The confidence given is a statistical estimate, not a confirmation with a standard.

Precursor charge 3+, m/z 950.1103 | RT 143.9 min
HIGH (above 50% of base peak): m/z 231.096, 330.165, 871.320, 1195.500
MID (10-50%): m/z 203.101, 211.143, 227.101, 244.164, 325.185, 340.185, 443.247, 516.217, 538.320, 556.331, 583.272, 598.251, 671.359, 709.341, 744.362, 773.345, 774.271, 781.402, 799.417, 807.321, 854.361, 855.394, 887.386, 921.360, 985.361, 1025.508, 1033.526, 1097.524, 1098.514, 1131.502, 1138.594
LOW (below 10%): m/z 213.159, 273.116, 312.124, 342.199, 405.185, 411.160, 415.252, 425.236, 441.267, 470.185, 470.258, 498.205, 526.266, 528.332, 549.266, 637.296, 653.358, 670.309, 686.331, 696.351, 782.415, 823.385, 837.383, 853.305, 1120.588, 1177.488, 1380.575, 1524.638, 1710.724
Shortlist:
1) TEVLLDQPEIWGSGQPINPSM[Oxidation]ES[Phospho]PK	near certain
PTMs: oxidation on M21 and phosphorylation on S23; Elemental formula: C121H191N30O45PS; Calculated mass: 2847.3038 Da; Precursor error: +1.9 ppm; Share of listed intensity explained: 80%; Residues the ladder does not order: T1-E2, P8-E9, G12-S13, G14-Q15, P16-I17, S20-E22, P24-K25
Fragment matches: {"244.164": "y2", "411.160": "y3", "774.271": "y6", "871.320": "y7", "985.361": "y8", "1195.500": "y10", "598.251": "y10++", "1380.575": "y12", "1524.638": "y14", "1710.724": "y15", "231.096": "b2", "330.165": "b3", "443.247": "b4", "556.331": "b5", "671.359": "b6", "799.417": "b7", "1025.508": "b9", "1138.594": "b10", "773.345": "y7-H3PO4", "807.321": "y7-CH4SO", "853.305": "y7-H2O", "887.386": "y8-H3PO4", "921.360": "y8-CH4SO", "1097.524": "y10-H3PO4", "1131.502": "y10-CH4SO", "1177.488": "y10-H2O", "549.266": "y10-H3PO4++", "425.236": "b4-H2O", "538.320": "b5-H2O", "781.402": "b7-H2O", "1120.588": "b10-H2O", "203.101": "a2", "415.252": "a4", "528.332": "a5", "211.143": "int(PI)", "213.159": "int(VL)", "227.101": "int(PE)", "273.116": "int(SGQ)", "325.185": "int(PIN)", "340.185": "int(PEI)", "342.199": "int(EVL)", "441.267": "int(VLLD)", "470.185": "int(DQPE)", "470.258": "int(LLDQ)", "526.266": "int(PEIW)"}

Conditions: The study covers Macaca mulatta and Rattus norvegicus. The study develops an antibody-free, single-shot LC-MS/MS method to profile phosphorylation across the whole heat-stable tau protein, first in young versus aged rat frontal cortex and then in rhesus macaque prefrontal cortex. Macaques of different ages, young (<18 years) and aged (>18 years), including an aged animal with known low tau phosphorylation, were analysed. Each sample was run as total lysate and after TiO2 phosphopeptide enrichment, using either DTT or TCEP reduction. Sample conditions: material: dorsolateral prefrontal cortex; time: 15.5 years of age; age group: young; extract: heat-stable fraction, TiO2 phosphopeptide enrichment. Digestion of the proteins employed trypsin. Instrument for these spectra: Q Exactive.